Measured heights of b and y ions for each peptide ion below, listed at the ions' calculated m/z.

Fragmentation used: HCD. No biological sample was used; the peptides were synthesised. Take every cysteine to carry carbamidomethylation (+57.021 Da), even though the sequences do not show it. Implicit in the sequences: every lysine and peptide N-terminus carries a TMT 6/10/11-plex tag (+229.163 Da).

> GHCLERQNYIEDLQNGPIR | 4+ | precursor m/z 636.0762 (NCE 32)
175.119,14 y1 | 193.132,2 y3^2 | 221.642,1 y4^2 |
287.192,1 b1 | 288.203,3 y2 | 292.644,5 b3^2 |
342.693,2 y6^2 | 349.186,2 b4^2 | 385.256,11 y3 |
399.235,2 y7^2 | 408.875,25 b8^3 | 413.708,2 b5^2 |
424.251,6 b2 | 442.277,39 y4 | 463.229,40 b9^3 |
491.758,2 b6^2 | 500.924,6 b10^3 | 543.938,9 b11^3 |
555.787,3 b7^2 | 556.320,72 y5 | 582.281,28 b12^3 |
584.281,1 b3 | 612.809,75 b8^2 | 619.975,2 b13^3 |
684.379,40 y6 | 694.341,91 b9^2 | 719.683,3 b16^3 |
750.883,33 b10^2 | 797.463,9 y7 | 815.404,20 b11^2 |
826.408,1 b5 | 872.917,100 b12^2 | 912.490,11 y8 |
929.459,12 b13^2 | 993.489,3 b14^2 | 1041.532,11 y9

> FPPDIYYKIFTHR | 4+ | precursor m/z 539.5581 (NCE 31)
175.119,13 y1 | 280.651,2 y4^2 | 312.178,2 y2 |
337.193,2 y5^2 | 377.239,40 b1 | 398.571,3 y7^3 |
413.226,16 y3 | 452.926,6 y8^3 | 474.291,6 b2 |
515.822,46 y6^2 | 560.294,24 y4 | 597.353,100 y7^2 |
673.378,17 y5 | 678.885,97 y8^2 | 686.371,100 b4 |
735.427,15 y9^2 | 741.924,15 b8^2 | 792.940,12 y10^2 |
798.466,7 b9^2 | 799.455,51 b5 | 841.467,4 y11^2 |
962.518,11 b6

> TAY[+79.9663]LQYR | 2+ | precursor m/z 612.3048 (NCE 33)
175.119,100 y1 | 331.218,31 b1 | 338.182,40 y2 |
402.255,19 b2 | 466.241,7 y3 | 579.325,7 y4 |
645.285,35 b3 | 758.369,22 b4 | 822.355,4 y5 |
886.427,33 b5 | 893.392,13 y6 | 1049.491,14 b6

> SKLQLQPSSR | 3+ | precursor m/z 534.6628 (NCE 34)
175.119,28 y1 | 223.622,1 y4^2 | 262.151,3 y2 |
317.202,4 b1 | 337.734,11 b2^2 | 394.276,16 b3^2 |
446.236,29 y4 | 458.305,51 b4^2 | 514.847,44 b5^2 |
574.294,11 y5 | 578.876,100 b6^2 | 643.393,5 y9^2 |
670.919,8 b8^2 | 687.378,21 y6 | 714.435,14 b9^2 |
815.437,5 y7 | 928.521,4 y8 | 1156.745,2 b6

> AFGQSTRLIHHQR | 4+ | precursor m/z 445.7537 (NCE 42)
175.119,100 y1 | 220.622,54 y3^2 | 289.151,9 y4^2 |
301.207,83 b1 | 303.178,67 y2 | 440.236,67 y3 |
448.276,34 b2 | 489.272,70 b7^2 | 505.297,24 b3 |
545.814,20 b8^2 | 574.326,14 y9^2 | 577.295,23 y4 |
633.356,8 b4 | 666.866,8 y11^2 | 690.379,8 y5 |
803.464,6 y6 | 821.435,6 b6

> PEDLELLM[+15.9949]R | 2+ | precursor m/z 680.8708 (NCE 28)
175.119,36 y1 | 456.266,18 b2 | 548.323,18 y4 |
571.292,100 b3 | 684.377,7 b4 | 790.449,39 y6 |
813.419,36 b5 | 905.476,4 y7 | 926.503,21 b6 |
1039.587,18 b7 | 1186.623,7 b8

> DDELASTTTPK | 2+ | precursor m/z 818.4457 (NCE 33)
345.197,15 b1 | 376.276,9 y1 | 460.224,36 b2 |
473.328,100 y2 | 574.376,13 y3 | 589.267,33 b3 |
675.424,9 y4 | 702.351,26 b4 | 773.388,27 b5 |
776.472,11 y5 | 860.420,14 b6 | 863.504,16 y6 |
934.541,15 y7 | 961.468,8 b7 | 1047.625,7 y8 |
1062.515,7 b8 | 1163.563,9 b9 | 1176.667,5 y9 |
1291.694,2 y10